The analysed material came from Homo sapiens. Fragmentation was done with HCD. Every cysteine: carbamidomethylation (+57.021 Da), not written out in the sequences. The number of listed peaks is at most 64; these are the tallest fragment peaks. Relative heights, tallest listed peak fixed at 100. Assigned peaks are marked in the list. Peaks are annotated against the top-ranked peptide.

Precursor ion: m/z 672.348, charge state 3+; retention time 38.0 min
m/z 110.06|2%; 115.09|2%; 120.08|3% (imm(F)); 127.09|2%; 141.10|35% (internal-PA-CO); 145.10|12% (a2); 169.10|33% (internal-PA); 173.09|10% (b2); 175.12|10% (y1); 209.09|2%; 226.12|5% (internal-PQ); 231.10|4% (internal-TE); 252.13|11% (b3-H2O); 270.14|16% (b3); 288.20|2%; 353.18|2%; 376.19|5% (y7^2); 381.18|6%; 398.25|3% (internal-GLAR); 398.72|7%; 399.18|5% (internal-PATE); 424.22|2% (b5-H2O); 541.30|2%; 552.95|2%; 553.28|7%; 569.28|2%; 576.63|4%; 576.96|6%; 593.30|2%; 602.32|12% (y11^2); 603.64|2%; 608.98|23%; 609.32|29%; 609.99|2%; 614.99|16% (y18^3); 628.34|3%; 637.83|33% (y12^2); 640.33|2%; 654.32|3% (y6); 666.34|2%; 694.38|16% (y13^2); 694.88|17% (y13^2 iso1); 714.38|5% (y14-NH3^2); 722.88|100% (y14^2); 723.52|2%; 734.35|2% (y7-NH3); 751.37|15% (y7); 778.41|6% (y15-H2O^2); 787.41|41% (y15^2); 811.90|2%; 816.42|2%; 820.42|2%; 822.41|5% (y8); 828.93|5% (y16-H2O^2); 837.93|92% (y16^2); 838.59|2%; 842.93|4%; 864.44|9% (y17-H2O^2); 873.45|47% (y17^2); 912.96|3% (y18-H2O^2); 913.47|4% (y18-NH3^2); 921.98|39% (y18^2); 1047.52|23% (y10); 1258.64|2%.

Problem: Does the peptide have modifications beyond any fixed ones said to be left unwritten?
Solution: No modifications to list.

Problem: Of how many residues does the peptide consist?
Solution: Peptide length = 20 residues.

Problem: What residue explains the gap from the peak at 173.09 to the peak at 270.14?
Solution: The spacing comes out at 97.05. That corresponds to proline (P), residue mass 97.05.

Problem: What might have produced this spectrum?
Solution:
- ATPATEGLARPQAPSSSAFR, high, 99%